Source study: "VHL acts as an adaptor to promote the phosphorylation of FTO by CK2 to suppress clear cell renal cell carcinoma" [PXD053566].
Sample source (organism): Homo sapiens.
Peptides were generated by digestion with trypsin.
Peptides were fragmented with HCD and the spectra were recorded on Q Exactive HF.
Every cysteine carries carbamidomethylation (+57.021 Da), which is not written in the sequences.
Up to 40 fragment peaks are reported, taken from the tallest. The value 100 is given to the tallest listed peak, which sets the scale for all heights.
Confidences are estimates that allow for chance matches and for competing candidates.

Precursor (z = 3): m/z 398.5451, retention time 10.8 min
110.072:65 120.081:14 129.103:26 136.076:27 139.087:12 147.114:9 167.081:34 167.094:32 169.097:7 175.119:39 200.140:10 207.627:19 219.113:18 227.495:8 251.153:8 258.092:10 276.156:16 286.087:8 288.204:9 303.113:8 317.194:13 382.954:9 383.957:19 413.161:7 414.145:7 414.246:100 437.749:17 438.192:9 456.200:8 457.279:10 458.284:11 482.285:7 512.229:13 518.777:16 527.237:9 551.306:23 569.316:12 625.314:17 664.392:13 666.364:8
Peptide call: (+43.01)-QMQVLHPAAR
Confidence in the match: about even
What each peak is: {"y4": 414.246, "immonium H": 110.072, "y1": 175.119, "y5": 551.306, "y4++": 207.627, "y8-NH3++": 437.749, "b5-H2O": 625.314, "y5++": 276.156, "y3": 317.194, "y6": 664.392, "b4-H2O": 512.229, "b2-NH3": 286.087, "b2": 303.113, "internal LH": 251.153, "b3-H2O": 413.161, "internal PA": 169.097, "b3-NH3": 414.145}